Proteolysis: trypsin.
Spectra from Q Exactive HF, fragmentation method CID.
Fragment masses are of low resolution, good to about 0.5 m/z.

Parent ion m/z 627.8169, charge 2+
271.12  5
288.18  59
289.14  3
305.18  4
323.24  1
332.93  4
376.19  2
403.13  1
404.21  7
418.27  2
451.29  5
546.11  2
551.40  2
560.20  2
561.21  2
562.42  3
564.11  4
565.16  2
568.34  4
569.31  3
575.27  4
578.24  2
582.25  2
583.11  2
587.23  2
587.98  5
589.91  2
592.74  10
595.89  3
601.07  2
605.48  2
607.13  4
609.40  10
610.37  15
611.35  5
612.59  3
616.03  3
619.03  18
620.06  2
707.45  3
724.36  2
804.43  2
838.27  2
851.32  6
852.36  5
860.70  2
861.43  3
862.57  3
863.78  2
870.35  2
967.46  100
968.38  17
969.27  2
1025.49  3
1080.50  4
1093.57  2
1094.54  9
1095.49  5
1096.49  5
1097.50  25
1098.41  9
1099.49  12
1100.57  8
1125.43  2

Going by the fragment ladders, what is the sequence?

At charge 2+, a precursor m/z of 627.8169 gives a neutral mass of 1253.619 Da.

Start at 1.007 (a proton) and follow the b series from the N-terminus:
b1 404.21: +403.20 = V with the terminal +304.21
b3 724.36: +320.15 = perhaps C(+57.02) + C(+57.02)
b4 852.36: +128.00 = Q
b5 967.46: +115.10 = D
b6 1080.50: +113.04 = L/I
From the end of the b ladder to the whole peptide (MH+, less water): 156.12 = R

These singly charged ions give only part of the sequence: [TMTpro]-V(320.15 Da)QDLR. Each L may be isoleucine.

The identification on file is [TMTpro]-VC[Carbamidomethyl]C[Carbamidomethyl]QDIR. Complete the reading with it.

Gap 320.15 -> C[Carbamidomethyl]C[Carbamidomethyl] (320.061)
Total: 1253.618 Da calculated, 1253.619 Da from the precursor.

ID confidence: 95%
Labelled peaks:
288.18: y2
851.32: y6
404.21: b1
724.36: b3
852.36: b4
967.46: b5
1080.50: b6
271.12: y2-17
376.19: a1
619.03: p-18^2
968.38: b5 M+1